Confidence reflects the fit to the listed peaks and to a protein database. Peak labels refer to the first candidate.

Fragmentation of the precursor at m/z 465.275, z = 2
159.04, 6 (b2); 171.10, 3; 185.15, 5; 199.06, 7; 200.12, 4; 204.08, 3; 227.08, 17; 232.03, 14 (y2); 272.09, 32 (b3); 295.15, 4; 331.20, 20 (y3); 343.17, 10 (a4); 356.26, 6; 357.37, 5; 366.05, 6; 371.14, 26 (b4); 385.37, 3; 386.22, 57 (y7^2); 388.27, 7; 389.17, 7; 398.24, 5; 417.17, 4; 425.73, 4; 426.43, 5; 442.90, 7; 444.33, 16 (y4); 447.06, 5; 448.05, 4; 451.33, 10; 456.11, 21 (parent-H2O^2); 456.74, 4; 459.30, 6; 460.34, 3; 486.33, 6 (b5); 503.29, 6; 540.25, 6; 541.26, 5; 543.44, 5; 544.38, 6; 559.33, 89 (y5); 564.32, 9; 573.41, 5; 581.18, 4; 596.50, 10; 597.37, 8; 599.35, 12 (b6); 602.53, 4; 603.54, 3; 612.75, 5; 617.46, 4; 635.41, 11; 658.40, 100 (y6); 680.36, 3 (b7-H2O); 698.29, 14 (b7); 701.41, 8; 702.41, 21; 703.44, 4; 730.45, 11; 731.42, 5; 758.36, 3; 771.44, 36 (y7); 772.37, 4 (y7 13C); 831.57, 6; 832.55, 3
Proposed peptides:
* SAIVDIVGR	99%
Modified residues: none; Matched intensity: 62%; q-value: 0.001; Measured neutral mass: 928.535 Da; Order taken from the database: S1-A2, G8-R9

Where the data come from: The sample: organism: groundwater microbial community; material: filtered groundwater biomass; setting: high-CO2 cold-water geyser groundwater; extract: SDS protein extract, in-gel tryptic digest. Proteins were subjected to digestion with trypsin. Setup: LTQ Orbitrap Elite, CID. Expect fragment mass errors of up to 0.5 m/z.